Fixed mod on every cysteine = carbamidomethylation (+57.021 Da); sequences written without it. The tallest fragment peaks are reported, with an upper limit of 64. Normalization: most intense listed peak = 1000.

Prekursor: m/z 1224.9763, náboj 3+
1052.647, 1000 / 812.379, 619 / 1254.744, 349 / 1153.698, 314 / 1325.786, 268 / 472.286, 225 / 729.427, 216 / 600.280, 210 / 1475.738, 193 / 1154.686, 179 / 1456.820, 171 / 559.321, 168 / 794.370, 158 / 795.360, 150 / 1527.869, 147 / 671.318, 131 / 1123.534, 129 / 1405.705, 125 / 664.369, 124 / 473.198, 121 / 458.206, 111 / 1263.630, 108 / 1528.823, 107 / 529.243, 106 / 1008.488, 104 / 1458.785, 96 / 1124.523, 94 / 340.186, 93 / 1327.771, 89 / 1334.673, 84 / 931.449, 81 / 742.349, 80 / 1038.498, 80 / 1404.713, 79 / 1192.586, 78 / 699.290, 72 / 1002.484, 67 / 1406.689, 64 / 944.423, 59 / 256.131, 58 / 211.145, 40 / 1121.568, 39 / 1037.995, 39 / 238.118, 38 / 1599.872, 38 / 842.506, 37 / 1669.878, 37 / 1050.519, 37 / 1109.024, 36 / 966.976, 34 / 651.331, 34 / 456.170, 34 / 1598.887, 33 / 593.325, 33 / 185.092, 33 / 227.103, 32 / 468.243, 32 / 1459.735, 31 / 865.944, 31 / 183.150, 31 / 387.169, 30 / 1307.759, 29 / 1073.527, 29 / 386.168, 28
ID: QEQSPELPVDPLAAPSAMAAAAAMATTPLLGLSPLSR
How sure: firm, 99%
Mass error: +4.6 ppm
Bond coverage: 19 of 36
Organism: Homo sapiens
Residues the ladder does not order: Q1-Q3, P5-E6, P8-V9, P11-A13, P15-A21, P28-L29, G31-L32, P34-R37
Peak labels: 183.150 int LP-CO | 185.092 int SP | 211.145 int LP | 227.103 int PE | 238.118 int APS-H2O | 256.131 int APS | 340.186 int PEL | 386.168 b3 | 387.169 int PSAM | 456.170 b4-NH3 | 458.206 int PSAMA | 472.286 y4 | 473.198 b4 | 529.243 int PSAMAA | 559.321 y5 | 593.325 int PVDPLA | 651.331 int PELPVD | 699.290 b6 | 729.427 y7 | 794.370 b7-H2O | 795.360 b7-NH3 | 812.379 b7 | 842.506 y8 | 1008.488 b9 | 1052.647 y10 | 1123.534 b10 | 1153.698 y11 | 1254.744 y12 | 1307.759 y13-H2O | 1325.786 y13 | 1404.713 b13 | 1405.705 b13 iso1 | 1456.820 y14 | 1475.738 b14 | 1527.869 y15 | 1598.887 y16

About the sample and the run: organism=Homo sapiens. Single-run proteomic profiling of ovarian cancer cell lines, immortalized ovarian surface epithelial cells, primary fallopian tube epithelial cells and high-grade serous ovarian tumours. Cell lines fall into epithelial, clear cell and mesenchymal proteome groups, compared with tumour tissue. Sample conditions: material: cell line; strain: IOSE7675. Proteins were cut into peptides with trypsin. Fragment ions were generated by HCD.